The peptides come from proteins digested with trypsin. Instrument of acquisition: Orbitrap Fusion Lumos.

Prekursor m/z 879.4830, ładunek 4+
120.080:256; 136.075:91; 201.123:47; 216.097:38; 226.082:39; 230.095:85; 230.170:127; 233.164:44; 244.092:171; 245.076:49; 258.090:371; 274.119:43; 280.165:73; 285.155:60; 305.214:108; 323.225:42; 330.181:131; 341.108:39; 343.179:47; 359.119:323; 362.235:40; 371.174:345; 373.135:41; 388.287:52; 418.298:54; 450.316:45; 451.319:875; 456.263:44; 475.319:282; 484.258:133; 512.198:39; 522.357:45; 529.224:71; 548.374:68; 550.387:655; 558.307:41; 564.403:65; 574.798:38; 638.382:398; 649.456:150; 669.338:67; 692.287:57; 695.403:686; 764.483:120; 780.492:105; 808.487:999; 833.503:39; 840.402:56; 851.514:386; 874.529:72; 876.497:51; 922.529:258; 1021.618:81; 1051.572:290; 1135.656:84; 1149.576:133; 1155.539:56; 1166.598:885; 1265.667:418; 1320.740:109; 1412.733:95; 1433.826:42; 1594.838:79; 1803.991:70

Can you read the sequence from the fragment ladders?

At charge 4+, a precursor m/z of 879.4830 gives a neutral mass of 3513.903 Da.

y fragments, read from the C-terminus, starting with one water and one proton (19.018):
y1 451.319: +432.301 = K(+304.21)
y2 550.387: +99.068 = V
y3 649.456: +99.069 = V
y4 764.483: +115.027 = D
y5 851.514: +87.031 = S
y7 1021.618: +170.104 = maybe A + V, or G + L/I; order not shown
y8 1135.656: +114.038 = N
y10 1320.740: +185.084 = maybe A + N, or G + Q; order not shown
y11 1433.826: +113.086 = L/I
y? 1803.991: +370.165 = an open gap
The last y ion falls 1710.92 short of MH+, which corresponds to an open gap

b-ion ladder, read starting at the N-terminus, from a single proton (1.007):
b1 362.235: +361.228 = G with the terminal +304.21
b2 475.319: +113.084 = L/I
b3 638.382: +163.063 = Y
b4 695.403: +57.021 = G
b5 808.487: +113.084 = L/I
b6 922.529: +114.042 = N
b7 1051.572: +129.043 = E
b8 1166.598: +115.026 = D
b9 1265.667: +99.069 = V
b10 1412.733: +147.066 = F

The complement of y 1803.991 lies 299.19 from b 1412.733: an open gap

The steps fix [TMTpro]-GLYGLNEDVF(299.19 Da)(370.165 Da)L(185.084 Da)N(170.104 Da)SDVVK[TMTpro], where a mass stands for residues that they leave open. Each L may be isoleucine.

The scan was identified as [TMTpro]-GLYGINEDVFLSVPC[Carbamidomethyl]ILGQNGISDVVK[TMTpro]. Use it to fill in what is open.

LSV weighs 299.185, for the gap of 299.19.
PC[Carbamidomethyl]I weighs 370.167, for the gap of 370.165.
GQ weighs 185.080, for the gap of 185.084.
GI weighs 170.106, for the gap of 170.104.
Whole peptide: calculated 3513.904 Da, measured 3513.903.

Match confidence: 99%
Labelled peaks: 451.32 is y1, 550.39 is y2, 649.46 is y3, 764.48 is y4, 851.51 is y5, 1021.62 is y7, 1135.66 is y8, 1320.74 is y10, 1433.83 is y11, 1803.99 is y14, 362.24 is b1, 475.32 is b2, 638.38 is b3, 695.40 is b4, 808.49 is b5, 922.53 is b6, 1051.57 is b7, 1166.60 is b8, 1265.67 is b9, 1412.73 is b10, 833.50 is y5-H2O, 1149.58 is b8-NH3, 1594.84 is b12-H2O, 780.49 is a5, 201.12 is int(LS), 216.10 is int(NE-CO), 226.08 is int(NE-H2O), 230.10 is int(PC[Carbamidomethyl]-CO), 244.09 is int(NE), 245.08 is int(ED), 258.09 is int(PC[Carbamidomethyl]), 274.12 is int(C[Carbamidomethyl]I), 285.16 is int(GIN), 341.11 is int(NED-H2O), 359.12 is int(NED), 371.17 is int(PC[Carbamidomethyl]I), 484.26 is int(PC[Carbamidomethyl]IL), 669.34 is int(PC[Carbamidomethyl]ILGQ), 120.08 is imm. F, 136.08 is imm. Y, 305.21 is intact tag